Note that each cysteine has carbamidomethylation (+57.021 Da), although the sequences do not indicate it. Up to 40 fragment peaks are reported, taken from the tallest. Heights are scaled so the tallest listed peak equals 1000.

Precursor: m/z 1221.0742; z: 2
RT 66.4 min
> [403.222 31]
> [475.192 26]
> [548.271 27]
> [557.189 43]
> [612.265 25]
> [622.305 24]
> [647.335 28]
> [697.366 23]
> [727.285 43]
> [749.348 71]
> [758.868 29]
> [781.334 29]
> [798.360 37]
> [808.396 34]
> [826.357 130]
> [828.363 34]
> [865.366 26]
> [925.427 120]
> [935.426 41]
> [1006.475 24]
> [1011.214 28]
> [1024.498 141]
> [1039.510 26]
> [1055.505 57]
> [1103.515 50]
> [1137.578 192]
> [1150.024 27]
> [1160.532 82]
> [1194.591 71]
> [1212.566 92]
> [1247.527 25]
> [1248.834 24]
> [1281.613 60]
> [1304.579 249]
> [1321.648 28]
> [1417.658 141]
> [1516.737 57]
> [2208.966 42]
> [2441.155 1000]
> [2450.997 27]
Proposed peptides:
1. AVYDYDVVVIGSGPAGEGAAM[Oxidation]NAAK	99%
Mods: oxidation on M21
Theoretical neutral mass: 2440.1580 Da
Share of listed intensity explained: 84%
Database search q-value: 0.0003
Precursor neutral mass: 2440.134 Da
Fragment ions: p (2441.155) | y15 (1304.579) | b10 (1137.578) | b9 (1024.498) | y16 (1417.658) | b7 (826.357) | b8 (925.427) | p-NH3++ (1212.566) | y13 (1160.532) | y8 (749.348) | b11 (1194.591) | b12 (1281.613) | y17 (1516.737) | y12 (1103.515) | b6 (727.285) | y10 (935.426) | a7 (798.360) | y18++ (808.396) | y4 (403.222) | y17++ (758.868) | y12-CH4SO (1039.510) | b5 (612.265) | y11 (1006.475)

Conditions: Digested with trypsin. These spectra were measured on timsTOF Pro.